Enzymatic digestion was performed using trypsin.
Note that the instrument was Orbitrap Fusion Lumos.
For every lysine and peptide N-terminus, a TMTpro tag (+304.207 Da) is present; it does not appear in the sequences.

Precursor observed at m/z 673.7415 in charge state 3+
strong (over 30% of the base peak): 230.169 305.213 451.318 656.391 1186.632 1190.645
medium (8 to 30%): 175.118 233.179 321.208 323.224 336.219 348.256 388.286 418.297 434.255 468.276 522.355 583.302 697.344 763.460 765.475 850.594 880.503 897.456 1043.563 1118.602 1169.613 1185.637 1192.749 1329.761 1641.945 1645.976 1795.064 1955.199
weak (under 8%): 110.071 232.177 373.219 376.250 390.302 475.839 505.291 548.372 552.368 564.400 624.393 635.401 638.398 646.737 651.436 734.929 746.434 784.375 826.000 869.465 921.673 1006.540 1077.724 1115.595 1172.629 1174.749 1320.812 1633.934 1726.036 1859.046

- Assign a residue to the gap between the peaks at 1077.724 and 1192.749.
  Difference 115.025, in line with aspartate (D) (residue mass 115.027).

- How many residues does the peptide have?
  The peptide has 9 residues.

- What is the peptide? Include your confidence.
  LKVQDQM[+15.9949]TK, 0.99

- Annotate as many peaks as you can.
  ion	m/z
y1	451.32
y2	552.37
y7	1169.61
b1	418.30
b2	850.59
b4	1077.72
b5	1192.75
b6	1320.81
y3-CH4SO	635.40
y4-CH4SO	763.46
y6-CH4SO	1006.54
b5-H2O	1174.75
a1	390.30
a3	921.67
intact tag	305.21